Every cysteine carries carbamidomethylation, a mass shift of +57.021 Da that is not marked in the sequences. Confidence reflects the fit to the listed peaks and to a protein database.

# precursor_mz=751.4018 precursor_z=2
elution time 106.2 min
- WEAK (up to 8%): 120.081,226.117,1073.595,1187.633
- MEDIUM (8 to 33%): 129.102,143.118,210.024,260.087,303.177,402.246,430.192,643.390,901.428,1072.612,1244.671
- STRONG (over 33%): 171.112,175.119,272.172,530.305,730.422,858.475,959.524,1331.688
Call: VASGDLTQSLQVQR
Posterior probability: 99%
PTMs: none
Monoisotopic mass: 1500.7896 Da
Precursor error: -0.4 ppm
Explained intensity: 86%
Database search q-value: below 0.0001
Protein's organism: Pseudomonas putida
Residues whose order the peaks leave open: V1-A2
Marked peaks: [(143.118, "a2"), (171.112, "b2"), (175.119, "y1"), (260.087, "internal-SGD"), (303.177, "y2"), (402.246, "y3"), (430.192, "b5"), (530.305, "y4"), (643.390, "y5"), (730.422, "y6"), (858.475, "y7"), (959.524, "y8"), (1072.612, "y9"), (1187.633, "y10"), (1244.671, "y11"), (1331.688, "y12")]

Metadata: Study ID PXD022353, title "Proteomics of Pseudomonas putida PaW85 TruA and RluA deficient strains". Organism: Pseudomonas putida KT2440. Conditions of this sample: strain: PaW85 (KT2440 isogenic); material: whole cells; genotype: rluA deletion; medium: M9 glucose + casamino acids; time: mid-log phase. Digested with trypsin. Instrument: LTQ Orbitrap XL.